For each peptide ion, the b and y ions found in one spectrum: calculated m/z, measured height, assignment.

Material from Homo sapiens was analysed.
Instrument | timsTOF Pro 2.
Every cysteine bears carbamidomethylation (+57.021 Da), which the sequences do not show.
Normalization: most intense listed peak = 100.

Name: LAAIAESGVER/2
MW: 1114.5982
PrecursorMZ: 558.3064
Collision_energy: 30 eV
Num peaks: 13
256.166 4 b3
369.250 7 b4
403.230 4 y3
440.287 6 b5
460.251 7 y4
547.283 18 y5
656.361 4 b7
676.326 25 y6
747.363 100 y7
860.447 26 y8
931.484 11 y9
941.494 5 b10
1002.521 8 y10

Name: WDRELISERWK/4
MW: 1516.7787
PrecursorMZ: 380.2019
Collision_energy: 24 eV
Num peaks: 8
350.674 100 b5(2+)
353.188 56 y5(2+)
466.272 54 y7(2+)
489.293 70 y3
587.257 23 b4
618.336 25 y4
705.368 73 y5
818.452 66 y6

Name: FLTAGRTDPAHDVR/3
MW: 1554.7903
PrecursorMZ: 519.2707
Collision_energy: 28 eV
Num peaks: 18
261.160 27 b2
274.187 79 y2
347.685 29 y6(2+)
362.207 13 b3
389.214 40 y3
480.251 30 b9(2+)
526.273 24 y4
562.284 28 y10(2+)
597.310 46 y5
597.802 25 y11(2+)
641.812 61 b12(2+)
648.326 100 y12(2+)
694.363 39 y6
704.868 56 y13(2+)
809.390 26 y7
862.442 41 b8
910.438 33 y8
1030.532 22 b10

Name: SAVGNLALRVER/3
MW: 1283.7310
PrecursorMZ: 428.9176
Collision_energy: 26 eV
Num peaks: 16
304.162 11 y2
336.711 20 y5(2+)
372.230 19 y6(2+)
403.230 10 y3
428.772 19 y7(2+)
429.209 17 b5
485.793 23 y8(2+)
514.304 39 y9(2+)
542.293 10 b6
563.838 100 y10(2+)
599.357 14 y11(2+)
672.415 12 y5
726.414 5 b8
743.452 6 y6
856.536 5 y7
970.579 14 y8

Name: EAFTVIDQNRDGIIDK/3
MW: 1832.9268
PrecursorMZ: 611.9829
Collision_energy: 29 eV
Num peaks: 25
262.140 5 y2
348.155 7 b3
375.224 6 y3
449.203 8 b4
465.754 8 y8(2+)
529.783 11 y9(2+)
545.329 17 y5
548.271 9 b5
587.297 45 y10(2+)
587.796 13 b10(2+)
643.839 100 y11(2+)
660.356 7 y6
661.356 4 b6
693.373 58 y12(2+)
743.897 68 y13(2+)
776.383 7 b7
816.457 3 y7
817.431 27 y14(2+)
852.949 6 y15(2+)
930.500 2 y8
1058.559 5 y9
1173.586 5 y10
1174.585 6 b10
1286.670 6 y11
1385.738 5 y12

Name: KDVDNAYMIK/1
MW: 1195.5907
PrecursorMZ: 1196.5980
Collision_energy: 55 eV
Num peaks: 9
554.301 61 y4
643.305 93 b6
739.381 72 y6
806.368 34 b7
854.408 57 y7
937.408 70 b8
953.476 45 y8
1050.492 100 b9
1068.503 11 y9

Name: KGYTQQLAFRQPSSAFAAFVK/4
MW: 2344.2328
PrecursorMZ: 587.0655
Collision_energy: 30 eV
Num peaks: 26
246.181 10 y2
289.650 32 b5(2+)
349.187 20 b3
393.250 22 y3
450.235 18 b4
464.287 26 y4
512.777 25 y10(2+)
535.324 21 y5
578.293 27 b5
654.857 28 y12(2+)
661.354 38 b11(2+)
682.392 28 y6
706.352 21 b6
728.391 25 y13(2+)
753.397 33 b13(2+)
753.429 38 y7
763.909 100 y14(2+)
796.913 31 b14(2+)
819.436 29 b7
820.451 13 y15(2+)
832.431 22 b15(2+)
840.461 29 y8
884.481 31 y16(2+)
890.473 9 b8
905.965 38 b16(2+)
948.510 34 y17(2+)

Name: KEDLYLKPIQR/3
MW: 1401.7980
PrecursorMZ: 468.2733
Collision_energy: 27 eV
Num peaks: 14
303.178 68 y2
321.208 68 y5(2+)
416.262 58 y3
486.256 63 b4
513.314 100 y4
515.824 70 y8(2+)
573.338 71 y9(2+)
637.859 60 y10(2+)
641.409 71 y5
649.319 48 b5
754.493 11 y6
762.403 67 b6
890.498 61 b7
917.557 40 y7

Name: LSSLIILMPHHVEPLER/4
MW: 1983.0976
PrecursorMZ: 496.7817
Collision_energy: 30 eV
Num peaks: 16
401.239 43 b4
440.238 7 y7(2+)
508.767 100 y8(2+)
514.298 18 y4
514.324 39 b5
557.294 44 y9(2+)
622.814 52 y10(2+)
643.341 22 y5
679.356 38 y11(2+)
735.898 39 y12(2+)
740.492 33 b7
742.409 56 y6
879.468 70 y7
892.498 9 y15(2+)
1016.527 31 y8
1113.580 20 y9

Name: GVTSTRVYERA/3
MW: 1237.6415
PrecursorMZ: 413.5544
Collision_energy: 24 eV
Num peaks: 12
246.156 28 y2
375.199 28 y3
447.743 47 y7(2+)
491.259 100 y8(2+)
497.254 29 b9(2+)
538.262 42 y4
541.783 68 y9(2+)
575.304 33 b10(2+)
591.317 39 y10(2+)
637.330 32 y5
701.394 27 b7
793.432 19 y6